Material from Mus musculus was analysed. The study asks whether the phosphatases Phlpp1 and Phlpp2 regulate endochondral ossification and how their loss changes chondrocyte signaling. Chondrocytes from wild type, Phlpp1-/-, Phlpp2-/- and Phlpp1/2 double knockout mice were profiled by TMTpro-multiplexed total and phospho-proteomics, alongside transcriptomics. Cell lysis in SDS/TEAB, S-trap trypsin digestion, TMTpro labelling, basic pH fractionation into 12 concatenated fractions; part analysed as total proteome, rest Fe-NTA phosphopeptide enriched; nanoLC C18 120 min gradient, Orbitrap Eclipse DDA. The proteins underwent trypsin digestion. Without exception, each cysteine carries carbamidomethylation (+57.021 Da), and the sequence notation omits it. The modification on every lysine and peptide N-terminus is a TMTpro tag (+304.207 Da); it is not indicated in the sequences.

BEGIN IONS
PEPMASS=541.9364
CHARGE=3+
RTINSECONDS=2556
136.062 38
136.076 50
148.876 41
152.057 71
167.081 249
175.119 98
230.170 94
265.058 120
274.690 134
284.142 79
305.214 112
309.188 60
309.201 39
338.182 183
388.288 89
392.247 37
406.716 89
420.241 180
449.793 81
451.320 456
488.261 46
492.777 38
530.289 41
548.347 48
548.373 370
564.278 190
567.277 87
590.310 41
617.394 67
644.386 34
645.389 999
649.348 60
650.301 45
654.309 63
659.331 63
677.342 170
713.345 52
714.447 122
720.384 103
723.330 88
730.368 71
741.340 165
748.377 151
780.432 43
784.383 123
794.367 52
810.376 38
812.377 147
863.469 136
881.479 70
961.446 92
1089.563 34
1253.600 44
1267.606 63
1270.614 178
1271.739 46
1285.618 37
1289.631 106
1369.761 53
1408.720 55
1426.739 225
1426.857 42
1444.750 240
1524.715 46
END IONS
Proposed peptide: DM(ox)SSAPS(ph)PK
Confidence in the match: 99%
Other candidates: n/a
PTMs: oxidation on M2 and phosphorylation on S7; Intensity explained: 38%; Bond coverage: 7 of 8; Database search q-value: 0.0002; Protein: Transcription factor HIVEP3 (Hivep3, A2A884); Residues: 1916-1924; Species: Mus musculus; Precursor neutral mass: 1622.787 Da
Fragment assignments: y2²⁺ 274.69; cleaved tag 305.21; y3-H3PO4²⁺ 309.20; a1 392.25; y4²⁺ 406.72; b1 420.24; y1 451.32; y2 548.37; b2 567.28; b3-CH4SO 590.31; y3-H3PO4 617.39; b3 654.31; b4-CH4SO 677.34; a4 713.35; y4-H3PO4 714.45; b4-H2O 723.33; b4 741.34; b5-CH4SO 748.38; a5 784.38; b5-H2O 794.37; b5 812.38